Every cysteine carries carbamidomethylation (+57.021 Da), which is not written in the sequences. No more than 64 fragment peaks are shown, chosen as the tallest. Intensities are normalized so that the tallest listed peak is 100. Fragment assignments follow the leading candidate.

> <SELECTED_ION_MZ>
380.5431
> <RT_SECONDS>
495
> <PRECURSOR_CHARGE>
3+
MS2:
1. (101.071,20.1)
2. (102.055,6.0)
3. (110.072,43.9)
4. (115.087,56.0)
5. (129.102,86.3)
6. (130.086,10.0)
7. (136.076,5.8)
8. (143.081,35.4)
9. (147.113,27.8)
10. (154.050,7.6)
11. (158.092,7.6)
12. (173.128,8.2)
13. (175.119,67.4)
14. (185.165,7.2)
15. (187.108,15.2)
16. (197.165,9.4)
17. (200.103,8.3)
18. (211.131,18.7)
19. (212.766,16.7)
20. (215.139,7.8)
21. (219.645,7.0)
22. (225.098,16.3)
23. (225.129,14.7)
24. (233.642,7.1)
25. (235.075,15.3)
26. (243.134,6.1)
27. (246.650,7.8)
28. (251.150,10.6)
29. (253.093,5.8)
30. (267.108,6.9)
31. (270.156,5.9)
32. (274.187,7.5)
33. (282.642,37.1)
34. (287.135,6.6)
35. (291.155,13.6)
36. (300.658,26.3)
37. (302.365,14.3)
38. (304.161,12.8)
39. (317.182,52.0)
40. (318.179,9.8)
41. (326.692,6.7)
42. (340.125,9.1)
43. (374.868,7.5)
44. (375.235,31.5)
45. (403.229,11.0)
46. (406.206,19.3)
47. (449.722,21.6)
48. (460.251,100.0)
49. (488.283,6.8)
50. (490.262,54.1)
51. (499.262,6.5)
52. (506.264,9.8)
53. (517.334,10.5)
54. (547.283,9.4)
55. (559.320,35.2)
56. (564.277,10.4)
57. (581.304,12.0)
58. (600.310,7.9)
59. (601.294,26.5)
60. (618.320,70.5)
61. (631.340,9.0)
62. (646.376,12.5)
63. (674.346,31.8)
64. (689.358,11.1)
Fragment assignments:
- 175.119: y(1)
- 304.161: y(2)
- 403.229: y(3)
- 460.251: y(4)
- 559.320: y(5)
- 674.346: y(6)
- 406.206: y(7)²⁺
- 449.722: y(8)²⁺
- 506.264: y(9)²⁺
- 233.642: b(4)²⁺
- 581.304: b(5)
- 291.155: b(5)²⁺
- 158.092: y(1)-NH3
- 287.135: y(2)-NH3
- 225.129: b(4)-NH3²⁺
- 564.277: b(5)-NH3
- 282.642: b(5)-NH3²⁺
- 374.868: precursor-NH3³⁺
- 340.125: SHN(+0.98) internal
- 102.055: imm. E
- 110.072: imm. H
Call: KISHN(+0.98)VGVER
Confidence: 99%
Mods: deamidation on N5
Molecular formula: C48H82N16O16
Calculated mass: 1138.6095 Da
Share of listed intensity explained: 38%
Protein: Large ribosomal subunit protein bL19 (rplS, Q5ZYH7)
Precursor neutral mass: 1138.607 Da
Stretches of unproven order: none

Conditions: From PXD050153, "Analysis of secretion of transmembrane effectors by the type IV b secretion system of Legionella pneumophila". This sample is of Legionella pneumophila origin. The peptides result from digestion with trypsin. Instrument and fragmentation method: Q Exactive, HCD.